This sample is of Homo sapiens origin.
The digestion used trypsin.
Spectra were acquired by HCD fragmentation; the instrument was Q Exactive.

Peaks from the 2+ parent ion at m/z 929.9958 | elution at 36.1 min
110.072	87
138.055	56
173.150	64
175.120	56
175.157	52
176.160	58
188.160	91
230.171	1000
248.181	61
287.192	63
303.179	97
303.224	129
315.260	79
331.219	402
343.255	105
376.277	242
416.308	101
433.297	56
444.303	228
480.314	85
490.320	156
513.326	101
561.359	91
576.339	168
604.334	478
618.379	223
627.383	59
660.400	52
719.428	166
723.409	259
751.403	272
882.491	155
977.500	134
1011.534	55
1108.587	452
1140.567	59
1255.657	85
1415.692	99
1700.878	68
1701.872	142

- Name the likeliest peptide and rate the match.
  #1 [+229.1629]-TIC[+57.0215]FPEYTGANK[+229.1629] (0.99)

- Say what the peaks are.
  {"tag ion": 230.171, "b3": 604.334, "y8": 1108.587, "b1": 331.219, "b4": 751.403, "a4": 723.409, "y1": 376.277, "b2": 444.303, "y4": 618.379, "a3": 576.339, "y5": 719.428, "y2": 490.320, "y6": 882.491, "b6": 977.500, "a1": 303.224, "a2": 416.308, "y10": 1415.692, "y3": 561.359, "y9": 1255.657, "b7": 1140.567, "y7": 1011.534}

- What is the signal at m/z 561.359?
  You are looking at y3 at m/z 561.359, which corresponds to the last 3 residues (ANK), charge 1+.

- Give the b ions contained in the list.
  b1, b2, b3, b4, b6 and b7.

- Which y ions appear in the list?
  y1, y2, y3, y4, y5, y6, y7, y8, y9 and y10.

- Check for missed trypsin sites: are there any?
  Missed cleavages: none.